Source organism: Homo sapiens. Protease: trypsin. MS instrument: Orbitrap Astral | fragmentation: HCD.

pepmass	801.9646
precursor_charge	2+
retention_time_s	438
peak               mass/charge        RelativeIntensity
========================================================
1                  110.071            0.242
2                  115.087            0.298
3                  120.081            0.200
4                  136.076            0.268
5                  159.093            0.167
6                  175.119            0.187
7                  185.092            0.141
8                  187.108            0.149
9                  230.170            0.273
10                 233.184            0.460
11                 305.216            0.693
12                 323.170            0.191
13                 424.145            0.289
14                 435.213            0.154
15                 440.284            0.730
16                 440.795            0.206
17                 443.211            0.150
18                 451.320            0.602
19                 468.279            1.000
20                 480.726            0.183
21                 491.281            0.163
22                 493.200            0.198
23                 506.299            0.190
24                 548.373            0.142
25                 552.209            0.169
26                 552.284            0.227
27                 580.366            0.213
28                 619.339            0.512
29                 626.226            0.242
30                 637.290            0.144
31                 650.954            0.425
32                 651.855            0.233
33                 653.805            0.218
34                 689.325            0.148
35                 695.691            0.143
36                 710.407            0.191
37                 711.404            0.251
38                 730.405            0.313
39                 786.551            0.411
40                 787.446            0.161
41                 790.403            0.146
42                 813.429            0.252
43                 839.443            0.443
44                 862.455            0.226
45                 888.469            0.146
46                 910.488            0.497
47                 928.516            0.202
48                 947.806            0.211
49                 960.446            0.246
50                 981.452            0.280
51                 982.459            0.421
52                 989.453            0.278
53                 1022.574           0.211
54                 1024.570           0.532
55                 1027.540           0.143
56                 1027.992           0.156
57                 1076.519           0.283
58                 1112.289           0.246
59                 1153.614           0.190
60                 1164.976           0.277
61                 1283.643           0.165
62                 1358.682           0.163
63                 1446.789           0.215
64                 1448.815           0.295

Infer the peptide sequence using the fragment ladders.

The neutral mass is 1601.915 Da for the 2+ precursor at m/z 801.9646.

The y ladder begins at 19.018 (water plus a proton) and is read from the C-terminus:
y1 451.320: +432.302 = K(+304.21)
y2 580.366: +129.046 = E
y? 1022.574: +442.208 = a gap of unknown composition
Difference between MH+ and the last y ion: 580.35 = a gap that could be L/I + Y, after taking off the terminal +304.21

Start at 1.007 (a proton) and follow the b series from the N-terminus:
b1 468.279: +467.272 = Y with the terminal +304.21
b3 710.407: +242.128 = a gap that could be E + L/I
b4 839.443: +129.036 = E
b5 910.488: +71.045 = A
Step from the final b ion to the whole peptide (MH+ - H2O): 674.42 = a gap of unknown composition

Across the two ladders, b 468.279 to the complement of y 1022.574: 113.08 = L/I
Across the two ladders, b 710.407 to the complement of y 1022.574: 129.05 = E
Across the two ladders, b 910.488 to the complement of y 580.366: 113.08 = L/I

Spectrum assigned to (tmtpro)-YIEEAIEK(tmtpro) (calc. 1601.916 Da). The ladders do not distinguish L from I.

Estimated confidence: very strong
Fragment ions:
- b1, 468.279
- a1, 440.284
- tag ion, 305.216
- y1, 451.320
- b5, 910.488
- b4, 839.443
- Y immonium, 136.076
- y2, 580.366
- y6, 1022.574
- b3, 710.407